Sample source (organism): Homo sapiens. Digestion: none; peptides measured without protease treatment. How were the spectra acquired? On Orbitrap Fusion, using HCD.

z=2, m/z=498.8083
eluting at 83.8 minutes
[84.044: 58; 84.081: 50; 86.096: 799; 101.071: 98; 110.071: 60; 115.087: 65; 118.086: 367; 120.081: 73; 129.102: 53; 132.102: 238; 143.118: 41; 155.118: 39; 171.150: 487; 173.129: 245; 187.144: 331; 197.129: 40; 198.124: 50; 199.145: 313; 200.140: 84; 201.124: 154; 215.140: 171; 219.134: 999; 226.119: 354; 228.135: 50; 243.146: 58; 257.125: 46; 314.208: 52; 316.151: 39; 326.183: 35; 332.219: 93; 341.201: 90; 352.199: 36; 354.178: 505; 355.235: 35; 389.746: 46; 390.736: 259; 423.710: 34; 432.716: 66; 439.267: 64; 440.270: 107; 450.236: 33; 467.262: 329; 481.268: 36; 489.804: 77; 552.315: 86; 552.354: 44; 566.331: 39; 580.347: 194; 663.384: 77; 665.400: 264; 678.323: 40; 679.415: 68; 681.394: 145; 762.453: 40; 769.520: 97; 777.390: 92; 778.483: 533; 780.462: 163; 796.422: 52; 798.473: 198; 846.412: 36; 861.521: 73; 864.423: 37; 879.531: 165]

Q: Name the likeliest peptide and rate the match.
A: VVPQQLLTV
Match confidence: 99%
Could also be: none

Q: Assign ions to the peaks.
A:
y1: 118.09
y2: 219.13
y3: 332.22
y7: 798.47
b2: 199.15
b5: 552.32
b6: 665.40
b7: 778.48
b8: 879.53
y2-H2O: 201.12
y3-H2O: 314.21
y7-H2O: 780.46
b8-H2O: 861.52
a2: 171.15
precursor-H2O++: 489.80
int LT-CO: 187.14
int VP: 197.13
int PQ-CO: 198.12
int LT: 215.14
int PQ: 226.12
int QQ: 257.13
int PQQ: 354.18
int QLL: 355.24
int PQQL: 467.26
int PQQLL: 580.35
int PQQLLT: 681.39
imm Q-NH3: 84.04
imm L/I: 86.10
imm Q: 101.07

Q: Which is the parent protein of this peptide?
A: Sterol regulatory element-binding protein 1 (SREBF1, P36956), residues 208 to 216.

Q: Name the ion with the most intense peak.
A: That's y2 at m/z 219.134, in other words the last 2 residues (TV), charge 1+.

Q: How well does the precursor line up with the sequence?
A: A theoretical m/z of 498.8080 puts the error at +0.5 ppm.